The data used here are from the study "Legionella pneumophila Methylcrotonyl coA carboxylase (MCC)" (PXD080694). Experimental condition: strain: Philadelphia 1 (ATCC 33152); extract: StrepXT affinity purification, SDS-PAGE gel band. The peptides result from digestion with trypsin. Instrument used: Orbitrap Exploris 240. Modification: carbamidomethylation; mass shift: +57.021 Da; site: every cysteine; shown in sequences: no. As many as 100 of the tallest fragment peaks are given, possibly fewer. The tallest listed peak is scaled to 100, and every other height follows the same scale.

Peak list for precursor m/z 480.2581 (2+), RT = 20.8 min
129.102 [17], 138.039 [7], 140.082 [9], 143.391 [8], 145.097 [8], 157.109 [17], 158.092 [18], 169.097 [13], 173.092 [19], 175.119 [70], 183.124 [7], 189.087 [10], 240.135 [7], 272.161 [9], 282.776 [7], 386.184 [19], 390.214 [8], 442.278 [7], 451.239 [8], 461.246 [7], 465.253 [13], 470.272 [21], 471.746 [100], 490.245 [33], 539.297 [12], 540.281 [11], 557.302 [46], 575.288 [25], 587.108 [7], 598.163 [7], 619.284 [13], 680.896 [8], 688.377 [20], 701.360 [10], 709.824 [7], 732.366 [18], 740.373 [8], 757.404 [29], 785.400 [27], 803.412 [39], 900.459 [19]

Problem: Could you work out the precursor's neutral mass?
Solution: It is 958.502 Da, since (m/z − 1.00728) × 2 gives that value.

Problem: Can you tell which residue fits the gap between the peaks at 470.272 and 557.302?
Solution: Difference 87.030, in line with serine (S) (residue mass 87.032).

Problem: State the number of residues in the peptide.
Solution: A total of 8 residues.

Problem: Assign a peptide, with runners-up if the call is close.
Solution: RAIESPMR
Confidence: 99%

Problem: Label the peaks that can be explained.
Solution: 175.119 -> y(1), 490.245 -> y(4), 619.284 -> y(5), 732.366 -> y(6), 803.412 -> y(7), 470.272 -> b(4), 557.302 -> b(5), 785.400 -> b(7), 157.109 -> y(1)-H2O, 158.092 -> y(1)-NH3, 386.184 -> y(3)-NH3, 539.297 -> b(5)-H2O, 540.281 -> b(5)-NH3, 442.278 -> a(4), 757.404 -> a(7), 471.746 -> precursor-NH3++

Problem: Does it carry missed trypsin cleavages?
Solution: The missed-cleavage count is 1, with no cut after R1.